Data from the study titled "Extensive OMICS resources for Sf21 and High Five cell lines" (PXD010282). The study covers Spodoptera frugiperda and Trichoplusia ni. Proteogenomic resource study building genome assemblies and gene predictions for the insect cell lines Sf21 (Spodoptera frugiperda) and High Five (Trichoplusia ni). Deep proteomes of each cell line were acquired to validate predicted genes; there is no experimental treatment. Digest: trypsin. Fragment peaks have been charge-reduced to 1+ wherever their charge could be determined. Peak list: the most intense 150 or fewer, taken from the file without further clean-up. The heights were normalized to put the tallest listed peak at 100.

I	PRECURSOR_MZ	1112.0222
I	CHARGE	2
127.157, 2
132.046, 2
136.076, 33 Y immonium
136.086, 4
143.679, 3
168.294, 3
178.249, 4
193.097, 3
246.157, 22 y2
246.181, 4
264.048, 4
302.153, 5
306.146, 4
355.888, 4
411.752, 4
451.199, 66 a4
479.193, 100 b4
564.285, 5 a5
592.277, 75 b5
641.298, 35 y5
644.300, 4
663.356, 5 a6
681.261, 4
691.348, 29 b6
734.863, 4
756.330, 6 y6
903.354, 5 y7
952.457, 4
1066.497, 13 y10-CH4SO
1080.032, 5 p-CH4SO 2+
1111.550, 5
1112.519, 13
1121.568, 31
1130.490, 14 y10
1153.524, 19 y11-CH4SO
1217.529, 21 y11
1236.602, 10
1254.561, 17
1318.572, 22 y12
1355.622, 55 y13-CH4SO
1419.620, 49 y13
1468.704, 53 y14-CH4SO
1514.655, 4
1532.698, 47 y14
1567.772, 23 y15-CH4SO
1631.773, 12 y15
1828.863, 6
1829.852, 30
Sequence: (pyro)-QFGYLVLTTSGGIM(ox)DHEEAR
Confidence: 99%
Next best: none found
Explained intensity: 80%; Bond coverage: 11 of 19; Protein: 40S ribosomal protein S15Aa (LOC118267106, A0A2H1VY86); Precursor neutral mass: 2222.030 Da; Order taken from the database: Q1-Y4, G11-I13, H16-E18, A19-R20